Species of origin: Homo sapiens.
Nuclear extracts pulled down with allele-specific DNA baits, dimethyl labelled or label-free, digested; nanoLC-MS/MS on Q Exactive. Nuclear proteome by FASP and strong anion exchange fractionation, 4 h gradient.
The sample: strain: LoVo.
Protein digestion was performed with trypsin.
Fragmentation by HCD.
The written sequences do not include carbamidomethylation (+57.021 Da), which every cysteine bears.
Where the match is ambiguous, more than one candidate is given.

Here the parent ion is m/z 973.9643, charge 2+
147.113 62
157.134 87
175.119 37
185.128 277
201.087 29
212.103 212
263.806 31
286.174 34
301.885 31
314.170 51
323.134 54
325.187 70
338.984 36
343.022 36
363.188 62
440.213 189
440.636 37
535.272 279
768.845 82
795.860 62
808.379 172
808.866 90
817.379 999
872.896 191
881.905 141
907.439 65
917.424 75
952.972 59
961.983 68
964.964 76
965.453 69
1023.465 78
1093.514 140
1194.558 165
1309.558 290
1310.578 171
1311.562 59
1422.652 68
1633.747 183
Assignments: 147.113 -> y(1), 157.134 -> a(2), 185.128 -> b(2), 201.087 -> internal AE, 212.103 -> internal PN, 286.174 -> a(3), 314.170 -> b(3), 325.187 -> internal PNL, 363.188 -> y(3), 440.213 -> internal PNLD, 535.272 -> y(5), 768.845 -> y(14) 2+, 808.379 -> y(15)-H2O 2+, 808.866 -> y(15)-NH3 2+, 817.379 -> y(15) 2+, 872.896 -> y(16)-H2O 2+, 881.905 -> y(16) 2+, 907.439 -> y(8), 917.424 -> y(17) 2+, 964.964 -> precursor-H2O 2+, 965.453 -> precursor-NH3 2+, 1023.465 -> b(10)-NH3, 1093.514 -> y(10), 1194.558 -> y(11), 1309.558 -> y(12), 1422.652 -> y(13), 1633.747 -> y(15)
Rank 1: IAEPNLDTADKEDTASEK
Confidence: 99%
Elemental formula: C80H131N21O35
Calculated monoisotopic mass: 1945.9116 Da
Precursor error: +1.2 ppm
Protein match: EEIG family member 2 (EEIG2, Q5T8I3)
Position in protein: 261-278
Observed mass: 1945.914 Da